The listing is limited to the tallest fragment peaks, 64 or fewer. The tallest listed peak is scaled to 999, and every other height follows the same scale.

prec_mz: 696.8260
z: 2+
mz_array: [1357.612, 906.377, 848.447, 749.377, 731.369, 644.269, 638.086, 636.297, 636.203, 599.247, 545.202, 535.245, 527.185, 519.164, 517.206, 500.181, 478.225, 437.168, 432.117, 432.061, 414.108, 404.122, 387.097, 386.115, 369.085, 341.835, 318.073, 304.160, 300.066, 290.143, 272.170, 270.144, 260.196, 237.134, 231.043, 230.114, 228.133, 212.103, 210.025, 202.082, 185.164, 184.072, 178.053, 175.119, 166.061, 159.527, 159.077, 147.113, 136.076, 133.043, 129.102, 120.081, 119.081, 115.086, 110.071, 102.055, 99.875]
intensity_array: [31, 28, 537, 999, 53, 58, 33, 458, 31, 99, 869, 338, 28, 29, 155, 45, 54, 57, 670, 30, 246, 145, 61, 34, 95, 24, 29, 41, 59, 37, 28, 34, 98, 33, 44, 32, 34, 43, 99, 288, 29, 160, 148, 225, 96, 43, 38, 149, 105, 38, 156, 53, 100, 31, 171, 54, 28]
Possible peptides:
- C(pyrocam)SSNLVLTGSSER: fair
Precursor neutral mass: 1391.637 Da
Interpreted peaks:
* 102.055 = Imm-E
* 159.077 = int TG
* 175.119 = y1
* 184.072 = int SN-H2O
* 202.082 = int SN
* 228.133 = int NL
* 231.043 = b2
* 300.066 = b3-H2O
* 304.160 = y2
* 318.073 = b3
* 404.122 = a4
* 414.108 = b4-H2O
* 432.117 = b4
* 478.225 = y4
* 517.206 = a5
* 527.185 = b5-H2O
* 535.245 = y5
* 545.202 = b5
* 636.297 = y6
* 644.269 = b6
* 731.369 = y7-H2O
* 749.377 = y7
* 848.447 = y8

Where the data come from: Sample from Homo sapiens. Conditions of this sample: material: cerebrospinal fluid. The digest was prepared with trypsin. Data acquired on Q Exactive. Processing: isotope clusters collapsed and converted to charge 1; other peaks left as measured.